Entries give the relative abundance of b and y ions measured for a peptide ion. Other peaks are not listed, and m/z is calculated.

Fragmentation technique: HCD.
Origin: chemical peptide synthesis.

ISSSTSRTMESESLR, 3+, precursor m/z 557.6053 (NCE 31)
175.119 3 y(1)
201.123 11 b(2)
375.235 3 y(3)
591.310 4 y(5)
598.290 4 y(10)(2+)
648.814 8 y(11)(2+)
692.330 14 y(12)(2+)
720.352 2 y(6)
735.846 82 y(13)(2+)
779.362 100 y(14)(2+)

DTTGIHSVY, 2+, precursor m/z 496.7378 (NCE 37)
182.081 100 y(1)
217.082 44 b(2)
375.151 6 b(4)
488.235 9 b(5)
505.241 44 y(4)
618.325 4 y(5)
625.294 13 b(6)
675.346 16 y(6)
712.326 18 b(7)
776.394 17 y(7)

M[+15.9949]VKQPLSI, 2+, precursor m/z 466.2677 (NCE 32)
132.102 47 y(1)
219.134 62 y(2)
247.111 11 b(2)
252.136 4 b(4)(2+)
300.662 25 b(5)(2+)
343.216 18 y(6)(2+)
375.206 20 b(3)
400.720 6 b(7)(2+)
429.271 5 y(4)
503.265 100 b(4)
600.317 4 b(5)
685.424 9 y(6)
713.401 8 b(6)
800.433 16 b(7)

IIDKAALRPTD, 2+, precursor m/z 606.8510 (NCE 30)
134.045 11 y(1)
227.175 26 b(2)
332.145 23 y(3)
342.202 19 b(3)
436.253 31 y(8)(2+)
488.246 14 y(4)
493.767 69 y(9)(2+)
541.334 16 b(5)
550.309 52 y(10)(2+)
601.330 24 y(5)
672.367 75 y(6)
743.405 100 y(7)
871.500 26 y(8)
881.557 15 b(8)
986.527 97 y(9)

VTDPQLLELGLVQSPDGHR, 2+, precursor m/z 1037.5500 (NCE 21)
175.119 7 y(1)
369.199 8 y(3)
581.279 13 y(5)
654.346 9 b(6)
668.311 13 y(6)
767.430 14 b(7)
796.370 14 y(7)
879.979 100 y(16)(2+)
895.438 13 y(8)
896.472 14 b(8)
937.492 15 y(17)(2+)
1008.522 10 y(9)
1009.556 15 b(9)
1065.544 24 y(10)
1066.578 9 b(10)
1178.628 13 y(11)
1179.662 14 b(11)
1278.730 10 b(12)
1307.670 17 y(12)
1406.789 4 b(13)
1420.754 6 y(13)
1493.821 5 b(14)
1533.838 5 y(14)

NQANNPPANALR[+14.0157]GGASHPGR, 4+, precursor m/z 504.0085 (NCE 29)
243.109 19 b(2)
314.146 7 b(3)
329.193 7 y(3)
428.189 3 b(4)
458.916 16 y(14)(3+)
466.252 24 y(4)
491.267 100 y(15)(3+)
511.286 2 y(10)(2+)
529.282 4 y(16)(3+)
542.232 5 b(5)
546.805 2 y(11)(2+)
603.826 10 y(12)(2+)
639.345 12 y(13)(2+)
687.871 52 y(14)(2+)
736.397 34 y(15)(2+)
793.419 4 y(16)(2+)
891.443 4 b(18)(2+)

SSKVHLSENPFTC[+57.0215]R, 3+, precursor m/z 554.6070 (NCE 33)
175.071 8 b(2)
175.119 6 y(1)
270.150 5 b(5)(2+)
303.166 2 b(3)
326.692 6 b(6)(2+)
335.150 7 y(2)
340.663 63 y(5)(2+)
370.208 11 b(7)(2+)
397.684 2 y(6)(2+)
402.235 5 b(4)
434.730 10 b(8)(2+)
436.197 51 y(3)
491.751 18 b(9)(2+)
539.294 23 b(5)
583.266 43 y(4)
630.793 5 y(10)(2+)
652.378 11 b(6)
680.318 100 y(5)
739.410 3 b(7)
744.375 3 y(12)(2+)
794.361 14 y(6)
868.452 7 b(8)
923.404 6 y(7)
982.495 13 b(9)
1010.436 10 y(8)
1123.520 3 y(9)

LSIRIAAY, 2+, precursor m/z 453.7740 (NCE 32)
182.081 80 y(1)
201.123 10 b(2)
235.658 2 b(4)(2+)
253.118 19 y(2)
327.719 2 b(6)(2+)
470.309 23 b(4)
583.393 12 b(5)
593.341 12 y(5)
654.430 43 b(6)
706.425 50 y(6)
725.467 55 b(7)
793.457 100 y(7)

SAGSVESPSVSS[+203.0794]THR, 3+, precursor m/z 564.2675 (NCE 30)
159.076 100 b(2)
175.119 12 y(1)
216.098 35 b(3)
303.130 23 b(4)
312.178 9 y(2)
402.198 8 b(5)
413.226 5 y(3)
531.241 5 b(6)
537.265 19 y(8)(2+)
580.781 12 y(9)(2+)
618.273 5 b(7)
645.302 10 y(10)(2+)
694.836 2 y(11)(2+)
703.337 9 y(4)
766.863 7 y(13)(2+)
790.369 27 y(5)
802.358 2 b(9)
889.437 8 y(6)
976.469 10 y(7)
1073.522 40 y(8)
1160.554 12 y(9)
1289.597 5 y(10)

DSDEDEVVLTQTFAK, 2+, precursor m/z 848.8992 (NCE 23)
147.113 13 y(1)
218.150 10 y(2)
318.093 10 b(3)
447.136 14 b(4)
562.163 12 b(5)
594.325 14 y(5)
691.205 35 b(6)
695.372 59 y(6)
790.274 36 b(7)
808.456 74 y(7)
889.342 20 b(8)
907.525 100 y(8)
1002.426 14 b(9)
1006.593 20 y(9)
1135.636 18 y(10)
1250.663 16 y(11)

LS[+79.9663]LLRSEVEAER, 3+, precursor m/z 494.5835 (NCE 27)
175.119 15 y(1)
252.624 1 y(4)(2+)
281.090 13 b(2)
302.158 4 y(5)(2+)
304.162 4 y(2)
332.183 2 b(5)(2+)
375.199 31 y(3)
394.174 2 b(3)
440.220 7 b(7)(2+)
488.246 24 y(8)(2+)
489.755 1 b(8)(2+)
504.241 49 y(4)
544.788 59 y(9)(2+)
554.276 2 b(9)(2+)
601.330 100 y(10)(2+)
603.310 27 y(5)
684.830 67 y(11)(2+)
732.352 2 y(6)
819.384 7 y(7)
879.434 4 b(7)

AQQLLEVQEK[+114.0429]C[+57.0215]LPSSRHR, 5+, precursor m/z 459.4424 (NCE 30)
175.119 24 y(1)
200.103 28 b(2)
247.137 3 y(6)(3+)
312.178 5 y(2)
321.675 5 y(5)(2+)
328.162 65 b(3)
370.202 100 y(6)(2+)
418.888 4 y(9)(3+)
426.744 22 y(7)(2+)
441.246 53 b(4)
461.902 2 y(10)(3+)
504.588 5 y(11)(3+)
506.759 48 y(8)(2+)
537.611 13 y(12)(3+)
554.330 6 b(5)
627.828 31 y(9)(2+)
692.349 60 y(10)(2+)
756.378 46 y(11)(2+)
805.913 7 y(12)(2+)
870.434 3 y(13)(2+)